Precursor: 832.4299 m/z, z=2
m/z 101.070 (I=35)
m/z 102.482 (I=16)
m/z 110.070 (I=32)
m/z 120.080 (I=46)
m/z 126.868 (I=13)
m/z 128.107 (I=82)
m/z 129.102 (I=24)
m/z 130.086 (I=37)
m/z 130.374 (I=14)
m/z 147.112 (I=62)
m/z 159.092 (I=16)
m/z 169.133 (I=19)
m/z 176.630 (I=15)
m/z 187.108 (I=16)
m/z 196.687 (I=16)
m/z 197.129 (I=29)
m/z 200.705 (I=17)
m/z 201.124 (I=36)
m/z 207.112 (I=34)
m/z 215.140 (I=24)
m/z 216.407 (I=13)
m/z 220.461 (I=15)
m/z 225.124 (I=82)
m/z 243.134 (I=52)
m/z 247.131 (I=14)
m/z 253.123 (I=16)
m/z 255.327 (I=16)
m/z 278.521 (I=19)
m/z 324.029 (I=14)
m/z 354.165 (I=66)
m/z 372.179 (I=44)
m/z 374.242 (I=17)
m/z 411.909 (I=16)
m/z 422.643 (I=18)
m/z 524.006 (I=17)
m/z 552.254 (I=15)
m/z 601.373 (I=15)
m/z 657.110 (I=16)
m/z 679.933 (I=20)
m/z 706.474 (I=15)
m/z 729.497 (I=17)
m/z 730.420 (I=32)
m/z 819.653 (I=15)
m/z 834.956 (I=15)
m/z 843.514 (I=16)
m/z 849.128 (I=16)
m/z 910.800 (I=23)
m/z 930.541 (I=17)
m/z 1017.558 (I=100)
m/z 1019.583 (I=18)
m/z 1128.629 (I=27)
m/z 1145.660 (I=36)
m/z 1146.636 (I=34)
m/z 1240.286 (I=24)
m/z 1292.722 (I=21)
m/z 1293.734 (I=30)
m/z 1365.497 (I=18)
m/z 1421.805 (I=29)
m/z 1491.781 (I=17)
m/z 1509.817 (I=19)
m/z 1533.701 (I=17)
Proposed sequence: [Acetyl]-ISEFQSSIENLQVK
How sure: 0.99
Other possibilities: none
Mass error: -0.7 ppm | Share of listed intensity explained: 48% | Bond coverage: 9 of 13 | Species: Homo sapiens | Measured neutral mass: 1662.845 Da | Residues whose order the peaks leave open: I1-S2, F4-Q5, N10-L11, Q12-V13
Fragment annotation:
101.070: immonium Q
120.080: immonium F
128.107: a_1
129.102: y_1-H2O
130.086: y_1-NH3
147.112: y_1
201.124: int SI
215.140: a_2
225.124: b_2-H2O
243.134: b_2
354.165: b_3-H2O
372.179: b_3
374.242: y_3
601.373: y_5
730.420: y_6
843.514: y_7
930.541: y_8
1017.558: y_9

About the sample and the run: Organism of origin: Homo sapiens. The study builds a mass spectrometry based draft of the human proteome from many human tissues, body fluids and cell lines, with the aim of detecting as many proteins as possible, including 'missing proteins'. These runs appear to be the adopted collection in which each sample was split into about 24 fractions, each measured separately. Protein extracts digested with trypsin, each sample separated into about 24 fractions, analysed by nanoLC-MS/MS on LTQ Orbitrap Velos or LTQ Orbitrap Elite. The digest was prepared with trypsin. Precursors were fragmented using HCD.